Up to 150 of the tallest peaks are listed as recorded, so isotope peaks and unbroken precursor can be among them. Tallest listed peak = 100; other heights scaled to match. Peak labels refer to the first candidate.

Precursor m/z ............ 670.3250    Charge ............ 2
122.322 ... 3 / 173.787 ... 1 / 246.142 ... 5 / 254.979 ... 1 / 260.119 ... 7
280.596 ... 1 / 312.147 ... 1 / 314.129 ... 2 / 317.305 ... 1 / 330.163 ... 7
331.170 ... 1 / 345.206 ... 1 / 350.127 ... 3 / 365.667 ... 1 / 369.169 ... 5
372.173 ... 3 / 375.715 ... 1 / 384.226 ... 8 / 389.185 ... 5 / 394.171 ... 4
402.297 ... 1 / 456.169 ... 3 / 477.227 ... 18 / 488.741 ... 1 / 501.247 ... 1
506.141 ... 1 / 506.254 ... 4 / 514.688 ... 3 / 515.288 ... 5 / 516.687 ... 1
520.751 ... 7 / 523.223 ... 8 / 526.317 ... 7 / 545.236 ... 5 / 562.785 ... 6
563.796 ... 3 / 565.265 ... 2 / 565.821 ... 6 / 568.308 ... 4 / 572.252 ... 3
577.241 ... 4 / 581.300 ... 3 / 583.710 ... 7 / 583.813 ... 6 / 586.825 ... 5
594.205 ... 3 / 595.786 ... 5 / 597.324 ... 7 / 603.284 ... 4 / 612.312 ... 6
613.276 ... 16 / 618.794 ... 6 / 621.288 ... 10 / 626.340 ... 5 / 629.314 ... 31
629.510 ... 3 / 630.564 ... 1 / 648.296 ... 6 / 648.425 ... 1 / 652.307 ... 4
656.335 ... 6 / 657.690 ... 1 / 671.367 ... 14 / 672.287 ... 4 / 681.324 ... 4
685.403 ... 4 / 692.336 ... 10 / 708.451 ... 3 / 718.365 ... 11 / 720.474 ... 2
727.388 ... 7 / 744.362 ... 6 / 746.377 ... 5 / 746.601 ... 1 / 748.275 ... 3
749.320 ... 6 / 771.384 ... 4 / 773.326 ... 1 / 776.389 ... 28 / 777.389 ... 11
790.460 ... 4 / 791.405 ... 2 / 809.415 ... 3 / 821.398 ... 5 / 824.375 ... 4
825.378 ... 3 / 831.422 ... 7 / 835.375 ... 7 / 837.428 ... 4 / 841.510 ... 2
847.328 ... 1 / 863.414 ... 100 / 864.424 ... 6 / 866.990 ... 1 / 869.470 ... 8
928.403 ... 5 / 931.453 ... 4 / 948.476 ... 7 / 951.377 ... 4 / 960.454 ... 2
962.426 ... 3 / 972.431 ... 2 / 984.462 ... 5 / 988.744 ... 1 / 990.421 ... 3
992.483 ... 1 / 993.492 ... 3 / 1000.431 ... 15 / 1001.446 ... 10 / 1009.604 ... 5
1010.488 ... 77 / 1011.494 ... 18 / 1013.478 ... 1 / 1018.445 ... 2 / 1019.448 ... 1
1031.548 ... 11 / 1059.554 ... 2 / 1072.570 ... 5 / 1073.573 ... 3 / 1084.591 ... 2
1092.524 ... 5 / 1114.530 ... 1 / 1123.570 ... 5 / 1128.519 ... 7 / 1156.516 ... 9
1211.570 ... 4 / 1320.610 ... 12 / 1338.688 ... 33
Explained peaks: 515.29 y5 | 629.31 y6 | 776.39 y7 | 863.41 y8 | 1010.49 y9 | 1123.57 y10 | 330.16 b3 | 477.23 b4 | 992.48 y9-H2O | 312.15 b3-H2O | 777.39 y7 iso1 | 864.42 y8 iso1 | 1011.49 y9 iso1
Putative peptide: DTLFSFNPAAEK, probability 99%
Modified residues: none
Formula: C61H90N14O20
Monoisotopic mass: 1338.6456 Da
Precursor mass error: -7.6 ppm
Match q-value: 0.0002
From protein: RNA cytidine acetyltransferase (NAT10, A0A9W4U557)

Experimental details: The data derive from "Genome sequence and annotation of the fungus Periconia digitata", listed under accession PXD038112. Taxonomy: Periconia digitata. The sample: strain: Y3 (CNCM I-4278); material: mycelium. The protease here was trypsin. The peptides were measured on timsTOF Pro.